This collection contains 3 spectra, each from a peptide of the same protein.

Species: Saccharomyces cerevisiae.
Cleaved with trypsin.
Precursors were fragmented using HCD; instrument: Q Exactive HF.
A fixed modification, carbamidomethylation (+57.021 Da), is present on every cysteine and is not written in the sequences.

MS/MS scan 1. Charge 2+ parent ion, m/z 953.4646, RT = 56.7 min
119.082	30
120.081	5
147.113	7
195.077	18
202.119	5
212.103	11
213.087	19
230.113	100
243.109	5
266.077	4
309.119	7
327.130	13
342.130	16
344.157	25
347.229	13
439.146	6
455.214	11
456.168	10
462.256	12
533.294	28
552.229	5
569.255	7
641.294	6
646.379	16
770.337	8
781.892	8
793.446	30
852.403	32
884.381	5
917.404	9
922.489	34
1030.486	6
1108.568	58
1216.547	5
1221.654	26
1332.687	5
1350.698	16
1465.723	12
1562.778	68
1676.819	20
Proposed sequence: TQNPDELWEFIADSLK - almost certain
Ion assignments: 120.081 imm(F); 147.113 y1+; 202.119 a2+; 212.103 b2-H2O+; 213.087 b2-NH3+; 230.113 b2+; 243.109 QN internal; 327.130 b3-NH3+; 342.130 PDE internal; 344.157 b3+; 347.229 y3+; 455.214 PDEL internal; 462.256 y4+; 533.294 y5+; 641.294 PDELW internal; 646.379 y6+; 770.337 PDELWE internal; 781.892 y13++; 793.446 y7+; 922.489 y8+; 1108.568 y9+; 1221.654 y10+; 1332.687 y11-H2O+; 1350.698 y11+; 1465.723 y12+; 1562.778 y13+; 1676.819 y14+

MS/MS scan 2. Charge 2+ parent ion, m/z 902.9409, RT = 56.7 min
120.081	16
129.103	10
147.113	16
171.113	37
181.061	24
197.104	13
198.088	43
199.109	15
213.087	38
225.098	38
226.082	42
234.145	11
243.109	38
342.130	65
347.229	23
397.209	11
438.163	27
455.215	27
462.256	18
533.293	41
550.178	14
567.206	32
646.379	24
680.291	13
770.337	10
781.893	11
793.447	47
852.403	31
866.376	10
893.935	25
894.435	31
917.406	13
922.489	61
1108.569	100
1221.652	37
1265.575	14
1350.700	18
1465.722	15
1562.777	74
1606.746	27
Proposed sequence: QNPDELWEFIADSLK - almost certain
Ion assignments: 120.081 imm(F); 129.103 y1-H2O+; 147.113 y1+; 213.087 PD internal; 225.098 b2-H2O+; 226.082 b2-NH3+; 243.109 b2+; 342.130 PDE internal; 347.229 y3+; 438.163 b4-NH3+; 455.215 PDEL internal; 462.256 y4+; 533.293 y5+; 567.206 b5-NH3+; 646.379 y6+; 680.291 b6-NH3+; 770.337 PDELWE internal; 781.893 y13++; 793.447 y7+; 866.376 b7-NH3+; 893.935 parent-H2O++; 894.435 parent-NH3++; 922.489 y8+; 1108.569 y9+; 1221.652 y10+; 1350.700 y11+; 1465.722 y12+; 1562.777 y13+

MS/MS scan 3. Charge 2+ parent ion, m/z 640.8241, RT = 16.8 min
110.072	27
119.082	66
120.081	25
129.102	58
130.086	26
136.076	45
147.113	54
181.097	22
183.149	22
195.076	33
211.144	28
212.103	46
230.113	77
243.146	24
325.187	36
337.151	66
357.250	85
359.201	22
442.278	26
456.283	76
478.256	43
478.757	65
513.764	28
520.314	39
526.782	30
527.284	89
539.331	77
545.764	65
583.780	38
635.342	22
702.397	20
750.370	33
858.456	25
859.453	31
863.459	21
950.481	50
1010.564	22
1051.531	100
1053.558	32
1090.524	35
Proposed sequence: TQTSLDDYPIK - almost certain
Ion assignments: 129.102 y1-H2O+; 130.086 y1-NH3+; 136.076 imm(Y); 147.113 y1+; 212.103 b2-H2O+; 230.113 b2+; 357.250 y3+; 520.314 y4+; 635.342 y5+; 750.370 y6+; 863.459 y7+; 950.481 y8+; 1051.531 y9+

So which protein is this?
Hexokinase-2 (HXK2, P04807).

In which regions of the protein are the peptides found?
TQNPDELWEFIADSLK (121-136), QNPDELWEFIADSLK (122-136), TQTSLDDYPIK (442-452).

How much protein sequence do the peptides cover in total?
The sequence coverage is 27 of 486 residues, equal to 6%.